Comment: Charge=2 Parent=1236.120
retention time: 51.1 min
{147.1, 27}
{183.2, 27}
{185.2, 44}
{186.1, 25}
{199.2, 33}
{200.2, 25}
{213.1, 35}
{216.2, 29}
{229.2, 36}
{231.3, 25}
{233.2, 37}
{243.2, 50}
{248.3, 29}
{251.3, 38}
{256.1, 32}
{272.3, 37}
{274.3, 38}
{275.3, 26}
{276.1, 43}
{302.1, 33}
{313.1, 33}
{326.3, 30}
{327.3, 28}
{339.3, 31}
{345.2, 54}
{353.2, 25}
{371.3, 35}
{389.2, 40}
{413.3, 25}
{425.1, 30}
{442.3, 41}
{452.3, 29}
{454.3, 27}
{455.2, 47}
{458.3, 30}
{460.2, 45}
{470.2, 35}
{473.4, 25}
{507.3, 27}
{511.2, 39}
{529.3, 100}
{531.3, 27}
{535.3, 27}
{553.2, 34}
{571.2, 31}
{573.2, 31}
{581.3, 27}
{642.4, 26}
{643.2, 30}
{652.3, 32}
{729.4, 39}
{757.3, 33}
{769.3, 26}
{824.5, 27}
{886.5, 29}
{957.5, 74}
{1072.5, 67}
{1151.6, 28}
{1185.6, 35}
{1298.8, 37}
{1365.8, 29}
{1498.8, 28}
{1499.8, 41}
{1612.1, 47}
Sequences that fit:
1. SGMLAAESIIEALIDAENNPSPTK	firm
Modifications: none
Formula: C105H175N27O39S
Intensity explained: 38%
Bonds covered: 15 of 23
Protein match: Electron transfer flavoprotein-ubiquinone oxidoreductase (552343, A0A7M7R8Q0)
Residues: 395-418
Species: Apis mellifera
Measured neutral mass: 2470.225 Da
Residues the ladder does not order: S1-M3, E7-I10, E11-A12, P20-S21
Assignments:
y1 +K	147.1
y2 +T	248.3
y3 +P	345.2
y5 +PS	529.3
y7 +NN	757.3
y8 +E	886.5
y9 +A	957.5
y10 +D	1072.5
y11 +I	1185.6
y12 +L	1298.8
y14 +EA	1498.8
b3 +SGM	276.1
b4 +L	389.2
b5 +A	460.2
b6 +A	531.3
y2-NH3	231.3
b4-H2O	371.3
b5-H2O	442.3
b7-H2O	642.4
b8-H2O	729.4
y6 or b7-NH3	643.2

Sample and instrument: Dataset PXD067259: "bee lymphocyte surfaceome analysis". The sample originates from Apis mellifera. Experimental condition: material: hemocytes; extract: cell-surface tryptic shaving peptides. Protease: trypsin. Instrument: Orbitrap Exploris 240; fragmentation: HCD. Expect fragment mass errors of up to 0.5 m/z.